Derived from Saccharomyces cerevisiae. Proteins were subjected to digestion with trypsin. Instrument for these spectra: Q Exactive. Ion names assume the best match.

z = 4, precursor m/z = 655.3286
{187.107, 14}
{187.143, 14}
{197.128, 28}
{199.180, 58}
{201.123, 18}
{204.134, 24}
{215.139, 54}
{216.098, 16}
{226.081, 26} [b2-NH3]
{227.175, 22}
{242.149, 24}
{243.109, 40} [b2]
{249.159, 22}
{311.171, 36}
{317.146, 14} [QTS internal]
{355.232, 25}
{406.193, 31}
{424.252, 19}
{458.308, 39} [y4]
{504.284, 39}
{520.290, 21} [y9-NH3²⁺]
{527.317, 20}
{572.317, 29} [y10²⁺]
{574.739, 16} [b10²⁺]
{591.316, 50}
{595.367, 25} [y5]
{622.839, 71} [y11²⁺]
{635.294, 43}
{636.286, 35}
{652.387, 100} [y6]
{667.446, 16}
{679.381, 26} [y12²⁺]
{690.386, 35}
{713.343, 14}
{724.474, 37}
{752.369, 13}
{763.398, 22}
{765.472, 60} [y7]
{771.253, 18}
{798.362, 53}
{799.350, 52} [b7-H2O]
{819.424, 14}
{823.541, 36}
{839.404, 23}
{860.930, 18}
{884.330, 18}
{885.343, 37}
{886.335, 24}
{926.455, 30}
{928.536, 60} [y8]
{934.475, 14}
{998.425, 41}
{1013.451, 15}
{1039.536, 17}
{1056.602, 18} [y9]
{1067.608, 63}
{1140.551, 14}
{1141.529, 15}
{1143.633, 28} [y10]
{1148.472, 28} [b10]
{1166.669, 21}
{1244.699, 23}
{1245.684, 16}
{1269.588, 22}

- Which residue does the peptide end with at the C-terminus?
  R (arginine).

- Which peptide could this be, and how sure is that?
  NQTSKEEESDLITSQYLGHGIIR - 99%

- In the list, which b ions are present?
  b2 and b10.